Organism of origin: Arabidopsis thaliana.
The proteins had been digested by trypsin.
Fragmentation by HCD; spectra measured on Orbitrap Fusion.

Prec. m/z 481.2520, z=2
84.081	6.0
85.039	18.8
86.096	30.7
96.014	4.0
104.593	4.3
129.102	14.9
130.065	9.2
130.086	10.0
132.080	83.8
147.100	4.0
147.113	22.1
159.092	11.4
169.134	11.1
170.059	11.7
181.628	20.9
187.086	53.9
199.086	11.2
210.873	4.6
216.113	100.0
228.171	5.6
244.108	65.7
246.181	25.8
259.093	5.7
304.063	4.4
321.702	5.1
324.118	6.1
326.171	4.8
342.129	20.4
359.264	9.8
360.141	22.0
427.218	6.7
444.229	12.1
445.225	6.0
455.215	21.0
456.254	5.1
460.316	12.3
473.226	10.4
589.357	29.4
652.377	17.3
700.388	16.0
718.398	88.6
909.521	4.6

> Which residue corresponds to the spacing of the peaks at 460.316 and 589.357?
The spacing comes out at 129.041. That corresponds to glutamate (E), residue mass 129.043.

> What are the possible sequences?
GWEETIVK (99%)

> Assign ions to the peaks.
  216.113 a(2)
  718.398 y(6)
  244.108 b(2)
  86.096 imm(L/I)
  589.357 y(5)
  246.181 y(2)
  147.113 y(1)
  360.141 EET internal
  342.129 EET-H2O internal
  700.388 y(6)-H2O
  129.102 y(1)-H2O
  460.316 y(4)
  444.229 y(7)-NH3++
  159.092 imm(W)
  473.226 EETI internal
  130.086 y(1)-NH3
  359.264 y(3)
  84.081 imm(K-NH3)
  259.093 EE internal
  228.171 y(2)-H2O

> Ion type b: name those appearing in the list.
b2.

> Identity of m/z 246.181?
The ion observed at m/z 246.181 is y(2). It represents the last 2 residues (VK), charge 1+.

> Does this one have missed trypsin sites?
No missed cleavages.

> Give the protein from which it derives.
Conserved oligomeric Golgi complex subunit 1 (COG1, Q9FFF3), residues 745 to 752; number of other genes with the same peptide: 4.